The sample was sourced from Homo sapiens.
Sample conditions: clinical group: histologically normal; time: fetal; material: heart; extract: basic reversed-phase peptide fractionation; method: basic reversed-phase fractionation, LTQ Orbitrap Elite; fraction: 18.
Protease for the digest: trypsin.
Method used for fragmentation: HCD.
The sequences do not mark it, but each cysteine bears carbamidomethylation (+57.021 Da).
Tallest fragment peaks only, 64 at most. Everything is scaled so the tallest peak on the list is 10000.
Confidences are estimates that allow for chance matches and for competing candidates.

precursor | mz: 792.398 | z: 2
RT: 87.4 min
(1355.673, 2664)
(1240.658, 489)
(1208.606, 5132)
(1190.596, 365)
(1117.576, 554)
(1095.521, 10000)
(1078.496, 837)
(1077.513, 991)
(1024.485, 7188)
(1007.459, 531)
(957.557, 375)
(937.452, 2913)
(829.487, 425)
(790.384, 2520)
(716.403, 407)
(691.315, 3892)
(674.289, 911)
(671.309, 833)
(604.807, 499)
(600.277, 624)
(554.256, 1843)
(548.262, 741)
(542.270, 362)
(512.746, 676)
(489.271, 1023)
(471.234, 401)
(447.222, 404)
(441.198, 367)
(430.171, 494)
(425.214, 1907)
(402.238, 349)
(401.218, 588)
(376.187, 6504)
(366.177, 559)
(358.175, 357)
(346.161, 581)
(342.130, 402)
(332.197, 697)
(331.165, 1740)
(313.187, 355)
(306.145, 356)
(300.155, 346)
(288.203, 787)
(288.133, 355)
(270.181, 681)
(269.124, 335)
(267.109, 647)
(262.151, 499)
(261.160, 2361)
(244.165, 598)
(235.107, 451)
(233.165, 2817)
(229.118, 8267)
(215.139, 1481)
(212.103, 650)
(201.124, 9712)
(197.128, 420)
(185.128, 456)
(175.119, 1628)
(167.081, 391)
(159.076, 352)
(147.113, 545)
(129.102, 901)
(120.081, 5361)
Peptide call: N(deam)IFLASFVHEYSR (0.99)
Formula: C74H106N18O21; Monoisotopic mass: 1582.7780 Da; Explained intensity: 84%; Bond coverage: 11 of 12; From protein: Alpha-fetoprotein (AFP, P02771); Position in protein: 348-360; Measured neutral mass: 1582.781 Da
Assigned peaks: y1 +R = 175.119 | y2 +S = 262.151 | y3 +Y = 425.214 | y4 +E = 554.256 | y5 +H = 691.315 | y6 +V = 790.384 | y7 +F = 937.452 | y8 +S = 1024.485 | y8(2+) = 512.746 | y9 +A = 1095.521 | y9(2+) = 548.262 | y10 +L = 1208.606 | y10(2+) = 604.807 | y11 +F = 1355.673 | b2 +N(deam)I = 229.118 | b3 +F = 376.187 | b4 +L = 489.271 | y5-17 = 674.289 | y8-17 = 1007.459 | y9-18 = 1077.513 | y9-17 = 1078.496 | y10-18 = 1190.596 | b3-18 = 358.175 | a2 = 201.124 | internal AS = 159.076 | internal LA = 185.128 | internal IF-28 = 233.165 | internal SF = 235.107 | internal IF = 261.160 | internal HE = 267.109 | internal ASF-18 = 288.133 | internal ASF = 306.145 | internal FLA = 332.197 | internal VHE = 366.177 | internal HEY = 430.171 | internal SFVH = 471.234 | Imm-F = 120.081